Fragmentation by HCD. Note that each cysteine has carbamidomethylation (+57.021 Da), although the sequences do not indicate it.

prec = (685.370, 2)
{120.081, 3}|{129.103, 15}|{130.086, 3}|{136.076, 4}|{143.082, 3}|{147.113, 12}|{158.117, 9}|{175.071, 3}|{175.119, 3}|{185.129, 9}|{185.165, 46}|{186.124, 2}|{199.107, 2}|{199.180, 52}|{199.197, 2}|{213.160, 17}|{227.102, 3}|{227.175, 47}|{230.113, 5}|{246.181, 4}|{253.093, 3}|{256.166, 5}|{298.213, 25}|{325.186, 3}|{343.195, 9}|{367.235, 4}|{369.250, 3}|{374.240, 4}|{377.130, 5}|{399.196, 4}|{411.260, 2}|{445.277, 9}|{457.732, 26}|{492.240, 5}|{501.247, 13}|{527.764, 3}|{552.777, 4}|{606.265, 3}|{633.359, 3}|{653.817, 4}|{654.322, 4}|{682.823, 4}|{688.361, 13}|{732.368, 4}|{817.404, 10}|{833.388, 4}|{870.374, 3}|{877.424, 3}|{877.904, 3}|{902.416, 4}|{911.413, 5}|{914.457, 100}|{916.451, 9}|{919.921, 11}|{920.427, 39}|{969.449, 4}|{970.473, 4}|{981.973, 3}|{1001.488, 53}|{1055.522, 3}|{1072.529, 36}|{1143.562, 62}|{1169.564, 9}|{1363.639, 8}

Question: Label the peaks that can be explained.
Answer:
- 129.10: y_1-H2O
- 130.09: y_1-NH3
- 143.08: int(AA)
- 147.11: y_1
- 185.13: int(LA)
- 199.11: int(PE-CO)
- 199.18: a_2
- 227.10: int(PE)
- 227.18: b_2
- 230.11: int(AAS)
- 256.17: int(LAA)
- 298.21: b_3
- 343.20: int(LAAS)
- 369.25: b_4
- 374.24: y_4
- 445.28: y_5
- 457.73: y_9²⁺
- 492.24: y_10-H2O²⁺
- 501.25: y_10²⁺
- 527.76: y_11-H2O²⁺
- 688.36: y_7
- 817.40: y_8
- 914.46: y_9
- 1001.49: y_10
- 1072.53: y_11
- 1143.56: y_12

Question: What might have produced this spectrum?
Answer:
1) LLAASPENEAGGLK - 99%